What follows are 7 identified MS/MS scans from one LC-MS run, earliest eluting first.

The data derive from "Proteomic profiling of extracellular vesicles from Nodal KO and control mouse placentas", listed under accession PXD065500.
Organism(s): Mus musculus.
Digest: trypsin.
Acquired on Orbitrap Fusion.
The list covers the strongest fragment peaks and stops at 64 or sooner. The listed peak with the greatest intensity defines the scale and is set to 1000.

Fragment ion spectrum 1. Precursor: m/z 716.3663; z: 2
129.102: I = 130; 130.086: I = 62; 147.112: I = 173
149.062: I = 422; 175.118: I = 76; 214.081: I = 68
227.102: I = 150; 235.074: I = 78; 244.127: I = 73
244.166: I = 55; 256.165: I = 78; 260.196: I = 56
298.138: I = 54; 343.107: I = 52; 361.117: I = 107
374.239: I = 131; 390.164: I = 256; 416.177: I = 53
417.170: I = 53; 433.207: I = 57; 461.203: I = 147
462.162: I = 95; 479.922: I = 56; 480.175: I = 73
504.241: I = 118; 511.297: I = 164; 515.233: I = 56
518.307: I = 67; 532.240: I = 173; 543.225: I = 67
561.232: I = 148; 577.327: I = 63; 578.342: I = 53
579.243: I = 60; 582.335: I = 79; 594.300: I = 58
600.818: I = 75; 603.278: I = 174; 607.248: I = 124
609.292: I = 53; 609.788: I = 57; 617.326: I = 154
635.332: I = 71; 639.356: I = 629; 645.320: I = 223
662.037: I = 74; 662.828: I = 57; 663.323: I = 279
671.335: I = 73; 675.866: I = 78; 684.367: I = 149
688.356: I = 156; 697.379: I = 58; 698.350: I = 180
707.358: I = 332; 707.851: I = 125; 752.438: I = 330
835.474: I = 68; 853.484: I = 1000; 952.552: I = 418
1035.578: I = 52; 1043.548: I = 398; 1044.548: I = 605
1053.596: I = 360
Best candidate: GSSM(ox)TVTLGAHNIK (prob. 99%)
Formula: C59H102N18O21S
Explained intensity: 51%
Organism: Mus musculus
Observed mass: 1430.718 Da
Order not fixed by the main ion series: G1-S3
Annotation:
| m/z | ion |
|---|---|
| 147.11 | y1 |
| 260.20 | y2 |
| 374.24 | y3 |
| 511.30 | y4 |
| 582.34 | y5 |
| 639.36 | y6 |
| 752.44 | y7 |
| 853.48 | y8 |
| 952.55 | y9 |
| 1053.60 | y10 |
| 600.82 | y11++ |
| 480.18 | b5 |
| 579.24 | b6 |
| 129.10 | y1-H2O |
| 130.09 | y1-NH3 |
| 835.47 | y8-H2O |
| 1035.58 | y10-H2O |
| 518.31 | y10-H2O++ |
| 635.33 | y12-H2O++ |
| 214.08 | b3-H2O |
| 361.12 | b4-H2O |
| 416.18 | b5-CH4SO |
| 462.16 | b5-H2O |
| 561.23 | b6-H2O |
| 684.37 | precursor-CH4SO++ |
| 707.36 | precursor-H2O++ |
| 707.85 | precursor-NH3++ |
| 235.07 | int SM(ox) |

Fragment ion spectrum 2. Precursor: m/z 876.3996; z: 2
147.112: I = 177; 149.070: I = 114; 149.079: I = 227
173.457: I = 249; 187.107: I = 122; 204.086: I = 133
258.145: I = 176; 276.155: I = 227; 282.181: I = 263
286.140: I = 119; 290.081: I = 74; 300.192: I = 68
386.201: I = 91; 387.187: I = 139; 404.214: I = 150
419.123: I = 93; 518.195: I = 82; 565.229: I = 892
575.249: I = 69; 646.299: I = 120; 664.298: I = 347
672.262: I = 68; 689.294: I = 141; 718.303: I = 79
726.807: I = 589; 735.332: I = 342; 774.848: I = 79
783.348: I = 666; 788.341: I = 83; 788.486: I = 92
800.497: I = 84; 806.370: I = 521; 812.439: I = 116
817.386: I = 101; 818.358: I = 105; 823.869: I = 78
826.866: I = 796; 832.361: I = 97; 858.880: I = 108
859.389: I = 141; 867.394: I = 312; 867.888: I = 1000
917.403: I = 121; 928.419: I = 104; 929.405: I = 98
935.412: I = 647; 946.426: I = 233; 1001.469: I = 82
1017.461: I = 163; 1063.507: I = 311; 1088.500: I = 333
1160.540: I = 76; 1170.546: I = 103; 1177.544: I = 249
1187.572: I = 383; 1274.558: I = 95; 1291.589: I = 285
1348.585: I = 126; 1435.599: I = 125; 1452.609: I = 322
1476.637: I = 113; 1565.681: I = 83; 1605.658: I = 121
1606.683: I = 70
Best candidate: VSLC[+58.0055]NNKEAAVC[+58.0055]QEK (prob. 90%)
Organism: Mus musculus
Observed mass: 1750.785 Da
Annotation:
| m/z | ion |
|---|---|
| 147.11 | y1 |
| 276.16 | y2 |
| 404.21 | y3 |
| 565.23 | y4 |
| 664.30 | y5 |
| 735.33 | y6 |
| 806.37 | y7 |
| 935.41 | y8 |
| 1063.51 | y9 |
| 1177.54 | y10 |
| 1291.59 | y11 |
| 646.30 | y11++ |
| 1452.61 | y12 |
| 726.81 | y12++ |
| 1565.68 | y13 |
| 783.35 | y13++ |
| 826.87 | y14++ |
| 187.11 | b2 |
| 300.19 | b3 |
| 575.25 | b5 |
| 689.29 | b6 |
| 817.39 | b7 |
| 946.43 | b8 |
| 1017.46 | b9 |
| 1088.50 | b10 |
| 1187.57 | b11 |
| 1348.59 | b12 |
| 1476.64 | b13 |
| 258.15 | y2-H2O |
| 386.20 | y3-H2O |
| 387.19 | y3-NH3 |
| 718.30 | y6-NH3 |
| 917.40 | y8-H2O |
| 1274.56 | y11-NH3 |
| 818.36 | y14-NH3++ |
| 282.18 | b3-H2O |
| 672.26 | b6-NH3 |
| 928.42 | b8-H2O |
| 929.41 | b8-NH3 |
| 1170.55 | b11-NH3 |
| 867.39 | precursor-H2O++ |
| 867.89 | precursor-NH3++ |
| 290.08 | int C[+58.0055]Q |
| 419.12 | int C[+58.0055]QE |
| 518.20 | int C[+58.0055]NNK |

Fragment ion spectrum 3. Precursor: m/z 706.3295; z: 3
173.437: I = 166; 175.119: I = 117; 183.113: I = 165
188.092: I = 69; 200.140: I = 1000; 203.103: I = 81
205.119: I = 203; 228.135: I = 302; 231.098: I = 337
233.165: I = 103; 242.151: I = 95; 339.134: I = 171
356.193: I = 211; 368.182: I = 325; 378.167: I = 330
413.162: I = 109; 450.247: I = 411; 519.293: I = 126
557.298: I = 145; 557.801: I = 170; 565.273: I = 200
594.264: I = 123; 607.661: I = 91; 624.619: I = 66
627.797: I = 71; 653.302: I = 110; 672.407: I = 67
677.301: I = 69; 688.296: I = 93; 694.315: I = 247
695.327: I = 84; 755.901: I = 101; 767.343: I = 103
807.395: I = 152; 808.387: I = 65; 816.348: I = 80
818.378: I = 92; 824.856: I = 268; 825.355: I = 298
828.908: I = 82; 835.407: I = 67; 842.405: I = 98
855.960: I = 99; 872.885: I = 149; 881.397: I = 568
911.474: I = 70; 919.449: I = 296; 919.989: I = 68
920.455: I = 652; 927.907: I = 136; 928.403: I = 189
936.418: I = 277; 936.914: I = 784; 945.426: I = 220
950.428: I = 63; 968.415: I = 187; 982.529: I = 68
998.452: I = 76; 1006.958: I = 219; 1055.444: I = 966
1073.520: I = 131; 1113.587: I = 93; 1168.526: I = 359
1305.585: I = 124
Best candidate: NLQLDNNHISC[+58.0055]IEDGAFR (prob. 90%)
Organism: Mus musculus
Observed mass: 2115.967 Da
Annotation:
| m/z | ion |
|---|---|
| 175.12 | y1 |
| 450.25 | y4 |
| 565.27 | y5 |
| 694.32 | y6 |
| 807.40 | y7 |
| 968.42 | y8 |
| 1055.44 | y9 |
| 1168.53 | y10 |
| 1305.59 | y11 |
| 653.30 | y11++ |
| 767.34 | y13++ |
| 824.86 | y14++ |
| 881.40 | y15++ |
| 945.43 | y16++ |
| 228.14 | b2 |
| 356.19 | b3 |
| 816.35 | y14-NH3++ |
| 872.89 | y15-NH3++ |
| 936.42 | y16-H2O++ |
| 936.91 | y16-NH3++ |
| 200.14 | a2 |
| 242.15 | int LQ |
| 695.33 | y6 isotope |
| 808.39 | y7 isotope |
| 825.36 | y14++ isotope |

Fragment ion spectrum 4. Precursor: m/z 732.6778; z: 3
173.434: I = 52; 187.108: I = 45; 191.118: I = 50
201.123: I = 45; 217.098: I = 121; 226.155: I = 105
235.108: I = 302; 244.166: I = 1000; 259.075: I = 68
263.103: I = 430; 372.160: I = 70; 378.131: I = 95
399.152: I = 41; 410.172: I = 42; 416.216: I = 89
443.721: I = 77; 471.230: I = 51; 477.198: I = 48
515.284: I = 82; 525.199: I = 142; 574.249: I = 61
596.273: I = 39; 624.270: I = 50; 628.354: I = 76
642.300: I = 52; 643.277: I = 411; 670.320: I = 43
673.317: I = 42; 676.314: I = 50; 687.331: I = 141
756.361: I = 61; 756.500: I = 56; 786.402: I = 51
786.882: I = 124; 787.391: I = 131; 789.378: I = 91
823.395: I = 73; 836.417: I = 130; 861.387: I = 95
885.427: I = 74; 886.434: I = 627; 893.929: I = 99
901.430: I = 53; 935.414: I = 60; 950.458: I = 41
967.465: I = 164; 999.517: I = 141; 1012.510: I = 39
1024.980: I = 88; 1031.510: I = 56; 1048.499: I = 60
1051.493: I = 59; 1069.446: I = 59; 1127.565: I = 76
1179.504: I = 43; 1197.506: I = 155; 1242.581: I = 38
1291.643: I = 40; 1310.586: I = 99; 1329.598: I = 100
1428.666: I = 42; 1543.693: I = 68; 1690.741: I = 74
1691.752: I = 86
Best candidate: FDFDVSDDKQLPC[+58.0055]LVGDPK (prob. 90%)
Organism: Mus musculus
Observed mass: 2195.012 Da
Annotation:
| m/z | ion |
|---|---|
| 244.17 | y2 |
| 416.22 | y4 |
| 515.28 | y5 |
| 789.38 | y7 |
| 886.43 | y8 |
| 443.72 | y8++ |
| 999.52 | y9 |
| 1127.57 | y10 |
| 786.88 | y14++ |
| 836.42 | y15++ |
| 893.93 | y16++ |
| 967.47 | y17++ |
| 1024.98 | y18++ |
| 263.10 | b2 |
| 410.17 | b3 |
| 525.20 | b4 |
| 624.27 | b5 |
| 1069.45 | b9 |
| 1197.51 | b10 |
| 1310.59 | b11 |
| 226.16 | y2-H2O |
| 885.43 | y16-NH3++ |
| 1179.50 | b10-H2O |
| 235.11 | a2 |
| 596.27 | a5 |
| 187.11 | int VS |
| 259.08 | int PC[+58.0055] |
| 372.16 | int LPC[+58.0055] |
| 378.13 | int DFD |
| 471.23 | int PC[+58.0055]LV |
| 477.20 | int DFDV |
| 643.28 | int PC[+58.0055]LVGD |
| 787.39 | y14++ isotope |

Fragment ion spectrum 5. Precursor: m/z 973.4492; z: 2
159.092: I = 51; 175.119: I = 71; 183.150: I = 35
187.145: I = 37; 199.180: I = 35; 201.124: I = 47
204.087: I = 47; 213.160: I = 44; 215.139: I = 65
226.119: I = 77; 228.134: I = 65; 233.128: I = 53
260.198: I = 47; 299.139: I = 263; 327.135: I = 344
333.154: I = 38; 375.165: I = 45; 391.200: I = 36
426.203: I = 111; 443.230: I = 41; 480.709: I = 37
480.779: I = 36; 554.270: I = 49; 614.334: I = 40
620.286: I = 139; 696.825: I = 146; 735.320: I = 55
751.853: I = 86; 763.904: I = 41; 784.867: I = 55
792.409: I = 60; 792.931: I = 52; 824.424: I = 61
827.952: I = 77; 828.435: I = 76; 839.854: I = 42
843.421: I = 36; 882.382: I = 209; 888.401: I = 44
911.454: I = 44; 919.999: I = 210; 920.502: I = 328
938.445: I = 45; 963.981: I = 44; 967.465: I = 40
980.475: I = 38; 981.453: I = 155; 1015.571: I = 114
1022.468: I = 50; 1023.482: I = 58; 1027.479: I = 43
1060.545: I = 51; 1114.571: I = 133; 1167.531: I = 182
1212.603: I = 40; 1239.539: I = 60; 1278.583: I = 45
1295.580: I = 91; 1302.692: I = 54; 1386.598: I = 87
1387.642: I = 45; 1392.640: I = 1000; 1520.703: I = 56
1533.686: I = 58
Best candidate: YYVQPQWVFDC[+58.0055]VNAR (prob. 90%)
Organism: Mus musculus
Observed mass: 1944.884 Da
Annotation:
| m/z | ion |
|---|---|
| 175.12 | y1 |
| 620.29 | y5 |
| 735.32 | y6 |
| 882.38 | y7 |
| 981.45 | y8 |
| 1167.53 | y9 |
| 1295.58 | y10 |
| 1392.64 | y11 |
| 696.83 | y11++ |
| 1520.70 | y12 |
| 327.14 | b2 |
| 426.20 | b3 |
| 554.27 | b4 |
| 751.85 | y12-H2O++ |
| 299.14 | a2 |
| 226.12 | int QP |
| 228.13 | int VQ |
| 391.20 | int YVQ |
| 159.09 | Imm-W |

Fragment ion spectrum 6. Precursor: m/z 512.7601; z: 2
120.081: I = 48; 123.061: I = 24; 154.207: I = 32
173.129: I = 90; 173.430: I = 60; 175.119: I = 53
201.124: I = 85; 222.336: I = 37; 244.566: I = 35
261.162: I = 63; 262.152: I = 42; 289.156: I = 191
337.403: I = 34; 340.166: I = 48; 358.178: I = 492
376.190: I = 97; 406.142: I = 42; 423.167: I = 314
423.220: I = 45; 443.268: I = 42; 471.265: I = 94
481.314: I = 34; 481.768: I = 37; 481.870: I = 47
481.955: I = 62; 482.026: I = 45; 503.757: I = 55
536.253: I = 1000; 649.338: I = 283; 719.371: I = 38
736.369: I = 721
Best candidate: DFLC[+58.0055]ISLR (prob. 85%); or none of these (prob. 15%)
Organism: Mus musculus
Observed mass: 1023.506 Da
Annotation:
| m/z | ion |
|---|---|
| 175.12 | y1 |
| 649.34 | y5 |
| 376.19 | b3 |
| 358.18 | b3-H2O |
| 503.76 | precursor-H2O++ |
| 120.08 | Imm-F |

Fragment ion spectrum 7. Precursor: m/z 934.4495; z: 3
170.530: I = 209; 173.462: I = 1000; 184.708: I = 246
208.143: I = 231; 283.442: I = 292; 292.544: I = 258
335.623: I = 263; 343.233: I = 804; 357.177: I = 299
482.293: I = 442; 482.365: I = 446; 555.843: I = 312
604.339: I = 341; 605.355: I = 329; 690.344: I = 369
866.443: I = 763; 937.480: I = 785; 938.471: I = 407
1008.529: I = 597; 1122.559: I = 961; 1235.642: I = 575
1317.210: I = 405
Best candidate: QDLSFVTASC[+58.0055]LDEVLNAAFDGGFPVK (prob. 90%)
Organism: Mus musculus
Observed mass: 2800.327 Da
Annotation:
| m/z | ion |
|---|---|
| 343.23 | y3 |
| 866.44 | y8 |
| 937.48 | y9 |
| 1122.56 | y11 |
| 1235.64 | y12 |
| 357.18 | b3 |
| 690.34 | b6 |
| 938.47 | y9 isotope |